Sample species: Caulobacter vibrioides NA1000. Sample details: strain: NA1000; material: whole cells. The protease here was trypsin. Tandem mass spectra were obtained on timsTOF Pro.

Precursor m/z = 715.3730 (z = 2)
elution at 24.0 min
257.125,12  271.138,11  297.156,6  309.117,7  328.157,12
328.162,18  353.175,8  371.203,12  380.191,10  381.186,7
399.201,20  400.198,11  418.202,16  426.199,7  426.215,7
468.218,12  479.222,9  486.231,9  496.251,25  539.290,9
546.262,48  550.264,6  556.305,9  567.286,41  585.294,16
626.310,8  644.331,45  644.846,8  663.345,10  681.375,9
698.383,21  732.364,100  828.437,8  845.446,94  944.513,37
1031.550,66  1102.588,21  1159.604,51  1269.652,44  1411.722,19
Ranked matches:
1. AAQGASVISVQENR [0.99]
Modifications: none | Precursor error: -0.5 ppm | Share of listed intensity explained: 80% | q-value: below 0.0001 | Protein: Probable branched-chain-amino-acid aminotransferase (CCNA_01818, A0A0H3CAD9) | Measured neutral mass: 1428.731 Da | Order taken from the database: S9-V10, E12-R14
Annotation: 732.364 is y6; 845.446 is y7; 1031.550 is y9; 1159.604 is y11; 546.262 is y4; 644.331 is y12^2+; 1269.652 is y12-18; 567.286 is b7-18; 944.513 is y8; 698.383 is b8; 1102.588 is y10; 399.201 is b5; 328.162 is b4; 418.202 is y3; 585.294 is b7; 468.218 is b6-18; 257.125 is internal-AQG; 371.203 is a5; 271.138 is b3; 400.198 is y3-18; 486.231 is b6; 381.186 is b5-18